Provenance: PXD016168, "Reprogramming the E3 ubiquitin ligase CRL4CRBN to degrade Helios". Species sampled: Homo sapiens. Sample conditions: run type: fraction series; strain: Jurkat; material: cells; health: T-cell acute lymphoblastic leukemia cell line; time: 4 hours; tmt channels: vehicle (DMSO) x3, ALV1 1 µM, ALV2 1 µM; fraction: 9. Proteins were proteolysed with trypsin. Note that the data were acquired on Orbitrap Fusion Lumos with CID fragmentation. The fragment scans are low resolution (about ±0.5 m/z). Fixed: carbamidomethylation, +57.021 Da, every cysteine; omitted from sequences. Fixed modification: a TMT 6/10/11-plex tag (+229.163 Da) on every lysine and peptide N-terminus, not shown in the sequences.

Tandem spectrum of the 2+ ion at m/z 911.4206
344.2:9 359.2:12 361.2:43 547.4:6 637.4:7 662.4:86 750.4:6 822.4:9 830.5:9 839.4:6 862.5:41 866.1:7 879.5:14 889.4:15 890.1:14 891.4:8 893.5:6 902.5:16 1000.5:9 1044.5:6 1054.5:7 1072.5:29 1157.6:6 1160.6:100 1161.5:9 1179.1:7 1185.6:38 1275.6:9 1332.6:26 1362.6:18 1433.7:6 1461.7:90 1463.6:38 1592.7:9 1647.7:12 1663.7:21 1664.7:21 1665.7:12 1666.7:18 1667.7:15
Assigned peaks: 361.2 = y(2) +WR, 637.4 = y(4) +FE, 750.4 = y(5) +L, 1000.5 = y(7) +SY, 1160.6 = y(8) +C, 1275.6 = y(9) +D, 1362.6 = y(10) +S, 1463.6 = y(11) +T, 359.2 = b(1) +E, 547.4 = b(3) +TS, 662.4 = b(4) +D, 822.4 = b(5) +C, 1072.5 = b(7) +SY, 1185.6 = b(8) +L, 1332.6 = b(9) +F, 1461.7 = b(10) +E, 1647.7 = b(11) +W, 344.2 = y(2)-NH3, 891.4 = b(6)-H2O, 1054.5 = b(7)-H2O, 1044.5 = a(7), 1157.6 = a(8), 1433.7 = a(10), 902.5 = precursor-H2O 2+, 1161.5 = y(8) isotope
Likeliest peptide: ETSDCSYLFEWR
Confidence: very high, 99%
Alternative assignments: none found
Mods: only the fixed ones | Monoisotopic mass: 1820.8242 Da | Precursor error: +1.3 ppm | Backbone bonds with an ion: 10 of 11 | Source protein: Cation-independent mannose-6-phosphate receptor (IGF2R, P11717) | Precursor neutral mass: 1820.827 Da